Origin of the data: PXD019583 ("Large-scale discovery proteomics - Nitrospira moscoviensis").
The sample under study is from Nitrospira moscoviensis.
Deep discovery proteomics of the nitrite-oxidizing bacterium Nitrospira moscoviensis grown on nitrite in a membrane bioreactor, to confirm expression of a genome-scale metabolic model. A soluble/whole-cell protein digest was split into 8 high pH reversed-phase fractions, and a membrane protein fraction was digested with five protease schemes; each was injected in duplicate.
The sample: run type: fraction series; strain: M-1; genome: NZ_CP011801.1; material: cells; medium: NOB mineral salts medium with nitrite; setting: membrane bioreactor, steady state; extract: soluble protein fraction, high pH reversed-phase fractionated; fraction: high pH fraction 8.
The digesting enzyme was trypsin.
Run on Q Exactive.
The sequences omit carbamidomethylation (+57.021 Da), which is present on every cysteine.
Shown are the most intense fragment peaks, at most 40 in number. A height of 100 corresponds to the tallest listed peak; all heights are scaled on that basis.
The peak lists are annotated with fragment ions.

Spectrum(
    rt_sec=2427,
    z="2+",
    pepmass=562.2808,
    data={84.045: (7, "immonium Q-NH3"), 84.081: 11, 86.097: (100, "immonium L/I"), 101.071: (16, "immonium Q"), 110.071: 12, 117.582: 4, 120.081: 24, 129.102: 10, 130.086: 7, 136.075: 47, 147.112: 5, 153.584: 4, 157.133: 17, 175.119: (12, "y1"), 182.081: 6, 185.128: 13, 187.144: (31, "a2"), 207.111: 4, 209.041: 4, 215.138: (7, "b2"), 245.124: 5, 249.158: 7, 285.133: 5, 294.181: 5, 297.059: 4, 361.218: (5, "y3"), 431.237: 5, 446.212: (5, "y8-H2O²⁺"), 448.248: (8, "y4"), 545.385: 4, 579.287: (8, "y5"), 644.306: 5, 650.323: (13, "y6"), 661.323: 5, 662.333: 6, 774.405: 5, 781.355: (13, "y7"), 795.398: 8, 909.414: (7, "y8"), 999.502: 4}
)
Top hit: TLQMAMSSVR (prob. 99%)
Molecular formula: C45H82N14O15S2
Backbone bonds with an ion: 7 of 9
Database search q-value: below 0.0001
From protein: Transcription-repair-coupling factor (mfd, A0A0K2GJ73)
Location: 765-774
Taxon: Nitrospira moscoviensis
Precursor neutral mass: 1122.547 Da
Order not fixed by the main ion series: T1-L2, S8-V9